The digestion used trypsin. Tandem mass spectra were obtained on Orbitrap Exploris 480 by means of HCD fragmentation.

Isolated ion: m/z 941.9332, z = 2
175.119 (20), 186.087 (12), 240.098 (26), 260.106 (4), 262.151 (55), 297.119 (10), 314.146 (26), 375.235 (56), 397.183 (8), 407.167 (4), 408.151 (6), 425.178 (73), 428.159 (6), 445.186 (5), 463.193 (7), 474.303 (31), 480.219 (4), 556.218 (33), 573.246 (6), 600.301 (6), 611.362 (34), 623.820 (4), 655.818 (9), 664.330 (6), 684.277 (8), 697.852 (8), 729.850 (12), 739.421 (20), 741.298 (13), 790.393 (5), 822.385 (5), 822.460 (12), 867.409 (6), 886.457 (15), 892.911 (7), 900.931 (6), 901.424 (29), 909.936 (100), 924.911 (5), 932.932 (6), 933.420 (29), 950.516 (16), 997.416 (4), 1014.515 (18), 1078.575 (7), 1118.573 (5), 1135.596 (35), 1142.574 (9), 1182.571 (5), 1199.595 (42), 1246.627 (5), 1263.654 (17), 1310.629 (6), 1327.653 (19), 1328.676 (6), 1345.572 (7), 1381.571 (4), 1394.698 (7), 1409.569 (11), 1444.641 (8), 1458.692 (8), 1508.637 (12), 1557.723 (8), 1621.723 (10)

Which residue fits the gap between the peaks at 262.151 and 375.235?
The difference is 113.084, which corresponds to leucine or isoleucine (L/I), residue mass 113.084.

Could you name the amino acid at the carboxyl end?
Arginine, written R.

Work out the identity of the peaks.
- 175.12: y(1)+
- 262.15: y(2)+
- 375.24: y(3)+
- 474.30: y(4)+
- 611.36: y(5)+
- 739.42: y(6)+
- 886.46: y(7)+
- 1014.52: y(8)+
- 1142.57: y(9)+
- 1199.60: y(10)+
- 600.30: y(10)++
- 1327.65: y(11)+
- 664.33: y(11)++
- 1458.69: y(12)+
- 729.85: y(12)++
- 822.39: y(14)++
- 240.10: b(2)+
- 297.12: b(3)+
- 425.18: b(4)+
- 556.22: b(5)+
- 684.28: b(6)+
- 741.30: b(7)+
- 997.42: b(9)+
- 1409.57: b(12)+
- 1508.64: b(13)+
- 1621.72: b(14)+
- 822.46: y(7)-CH4SO+
- 950.52: y(8)-CH4SO+
- 1078.58: y(9)-CH4SO+
- 1135.60: y(10)-CH4SO+
- 1182.57: y(10)-NH3+
- 1263.65: y(11)-CH4SO+
- 1310.63: y(11)-NH3+
- 655.82: y(11)-NH3++
- 1394.70: y(12)-CH4SO+
- 697.85: y(12)-CH4SO++
- 790.39: y(14)-CH4SO++
- 407.17: b(4)-H2O+
- 408.15: b(4)-NH3+
- 1345.57: b(12)-CH4SO+
- 1444.64: b(13)-CH4SO+
- 1557.72: b(14)-CH4SO+
- 397.18: a(4)+
- 1381.57: a(12)+
- 909.94: parent-CH4SO++
- 932.93: parent-H2O++
- 933.42: parent-NH3++
- 186.09: int QG
- 260.11: int QM
- 314.15: int QGQ
- 445.19: int QGQM

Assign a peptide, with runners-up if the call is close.
(-17.03)-QQGQMQGQQM(+15.99)QHVISR - almost certain, 99%

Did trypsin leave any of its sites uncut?
Missed cleavages: none.

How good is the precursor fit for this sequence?
Calculated m/z: 941.9360; error: -2.9 ppm.